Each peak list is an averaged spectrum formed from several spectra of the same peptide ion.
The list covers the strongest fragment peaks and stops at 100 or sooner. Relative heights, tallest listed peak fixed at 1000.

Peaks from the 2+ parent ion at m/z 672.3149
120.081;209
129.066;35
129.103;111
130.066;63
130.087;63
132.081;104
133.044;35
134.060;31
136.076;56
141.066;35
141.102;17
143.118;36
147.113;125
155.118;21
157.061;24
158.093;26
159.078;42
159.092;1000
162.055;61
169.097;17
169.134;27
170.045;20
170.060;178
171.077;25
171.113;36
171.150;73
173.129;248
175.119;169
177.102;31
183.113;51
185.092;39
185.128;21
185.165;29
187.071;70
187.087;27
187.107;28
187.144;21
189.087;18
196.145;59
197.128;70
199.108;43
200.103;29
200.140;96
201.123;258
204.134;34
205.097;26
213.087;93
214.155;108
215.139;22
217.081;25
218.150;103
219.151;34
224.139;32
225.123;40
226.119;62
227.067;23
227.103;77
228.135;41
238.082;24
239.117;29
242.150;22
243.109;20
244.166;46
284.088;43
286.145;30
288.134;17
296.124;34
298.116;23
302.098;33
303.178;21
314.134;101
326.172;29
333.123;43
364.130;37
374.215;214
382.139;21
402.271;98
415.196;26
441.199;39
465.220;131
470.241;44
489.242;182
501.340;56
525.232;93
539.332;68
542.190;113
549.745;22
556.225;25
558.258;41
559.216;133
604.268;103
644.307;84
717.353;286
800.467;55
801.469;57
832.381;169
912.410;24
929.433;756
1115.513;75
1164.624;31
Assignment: VEWPDLDDAQR
Confidence: secure
Could also be: -
Share of listed intensity explained: 49%
Order taken from the database: V1-E2
Fragment assignments: {"159.092": "imm. W", "929.433": "y8", "717.353": "y6", "201.123": "a2", "374.215": "y3", "489.242": "y4", "175.119": "y1", "832.381": "y7", "465.220": "y8^2", "604.268": "y5", "213.087": "internal PD", "1115.513": "y9", "187.071": "internal DA", "159.078": "internal DA-CO", "558.258": "y9^2", "441.199": "internal PDLD", "185.092": "internal PD-CO", "302.098": "internal DDA", "326.172": "internal PDL", "200.103": "internal AQ", "415.196": "b3", "158.093": "y1-NH3", "556.225": "internal PDLDD", "912.410": "y8-NH3", "549.745": "y9-NH3^2", "303.178": "y2"}

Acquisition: The biological material was derived from Escherichia coli. Peptide fragmentation: HCD.